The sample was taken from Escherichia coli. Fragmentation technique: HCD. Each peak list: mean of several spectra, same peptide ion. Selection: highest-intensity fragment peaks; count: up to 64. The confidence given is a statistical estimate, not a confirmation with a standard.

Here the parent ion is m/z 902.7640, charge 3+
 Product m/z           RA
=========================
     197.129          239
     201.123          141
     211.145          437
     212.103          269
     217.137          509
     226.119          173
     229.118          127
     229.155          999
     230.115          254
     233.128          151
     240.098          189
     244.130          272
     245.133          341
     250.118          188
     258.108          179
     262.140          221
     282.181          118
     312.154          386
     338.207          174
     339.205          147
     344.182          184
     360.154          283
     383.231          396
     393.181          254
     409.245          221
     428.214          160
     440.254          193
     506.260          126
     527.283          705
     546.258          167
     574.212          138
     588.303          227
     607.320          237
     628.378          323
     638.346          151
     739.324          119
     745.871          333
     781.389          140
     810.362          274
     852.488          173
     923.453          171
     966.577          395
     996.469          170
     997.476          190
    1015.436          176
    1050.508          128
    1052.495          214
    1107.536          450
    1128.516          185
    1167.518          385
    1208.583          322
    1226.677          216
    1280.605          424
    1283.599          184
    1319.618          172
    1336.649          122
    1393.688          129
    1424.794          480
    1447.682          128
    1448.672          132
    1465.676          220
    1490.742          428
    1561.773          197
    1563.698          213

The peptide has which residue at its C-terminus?
K, lysine.

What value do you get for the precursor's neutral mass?
Neutral mass: 2705.270 Da; formula: (m/z − 1.00728) × 3.

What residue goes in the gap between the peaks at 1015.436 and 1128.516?
It works out to 113.080, which fits leucine or isoleucine (L/I) (residue mass 113.084).

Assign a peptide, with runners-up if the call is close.
NSENELAEQLIEQTGDNTLTLMDK (high, 99%)

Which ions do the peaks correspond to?
ion	m/z
y2-H2O	244.13
y2	262.14
int. LMD	360.15
y3	393.18
int. NELA	428.21
y4	506.26
b5	574.21
y5	607.32
b9	1015.44
y9	1050.51
y10	1107.54
b10	1128.52
y11	1208.58
y12-NH3	1319.62
y12	1336.65
y13-H2O	1447.68
y13-NH3	1448.67
y13	1465.68

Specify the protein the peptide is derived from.
Transposase InsG for insertion sequence element IS4 (insG, P03835), residues 187 to 210.

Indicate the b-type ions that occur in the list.
b5, b9 and b10.

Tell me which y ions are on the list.
y2, y3, y4, y5, y9, y10, y11, y12 and y13.